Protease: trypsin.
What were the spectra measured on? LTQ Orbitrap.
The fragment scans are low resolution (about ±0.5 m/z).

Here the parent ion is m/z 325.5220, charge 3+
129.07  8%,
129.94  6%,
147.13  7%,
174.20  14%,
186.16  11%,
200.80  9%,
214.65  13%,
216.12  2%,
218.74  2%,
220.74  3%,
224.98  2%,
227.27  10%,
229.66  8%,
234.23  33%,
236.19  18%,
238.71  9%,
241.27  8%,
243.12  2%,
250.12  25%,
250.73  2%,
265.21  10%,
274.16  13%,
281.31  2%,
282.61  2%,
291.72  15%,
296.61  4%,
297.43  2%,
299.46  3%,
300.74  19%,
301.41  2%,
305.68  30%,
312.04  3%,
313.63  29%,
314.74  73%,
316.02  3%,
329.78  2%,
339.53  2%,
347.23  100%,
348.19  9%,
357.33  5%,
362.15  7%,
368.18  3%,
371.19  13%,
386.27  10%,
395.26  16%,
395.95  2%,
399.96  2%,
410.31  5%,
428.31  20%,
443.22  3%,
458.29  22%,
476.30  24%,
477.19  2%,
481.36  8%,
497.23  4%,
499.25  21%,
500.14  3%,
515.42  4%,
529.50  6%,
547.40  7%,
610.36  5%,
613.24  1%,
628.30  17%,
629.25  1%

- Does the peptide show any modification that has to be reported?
  Nope.

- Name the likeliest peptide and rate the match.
  GKIEAELSK
Certainty: 99%

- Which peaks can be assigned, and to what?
  147.13 y1; 234.23 y2; 347.23 y3; 174.20 y3²⁺; 476.30 y4; 238.71 y4²⁺; 547.40 y5; 274.16 y5²⁺; 395.26 y7²⁺; 186.16 b2; 428.31 b4; 214.65 b4²⁺; 499.25 b5; 250.12 b5²⁺; 628.30 b6; 314.74 b6²⁺; 371.19 b7²⁺; 216.12 y2-H2O; 458.29 y4-H2O; 281.31 b3-H2O; 410.31 b4-H2O; 241.27 b5-H2O²⁺; 610.36 b6-H2O; 305.68 b6-H2O²⁺; 477.19 y4 iso1; 500.14 b5 iso1; 629.25 b6 iso1

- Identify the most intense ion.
  m/z 347.23, ion y3, the last 3 residues (LSK), charge 1+.

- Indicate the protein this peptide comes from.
  14-3-3-like protein GF14-C (GF14C, Q6ZKC0), residues 88 to 96; number of other genes with the same peptide: 1.

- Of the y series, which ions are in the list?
  y1, y2, y3, y4, y5 and y7.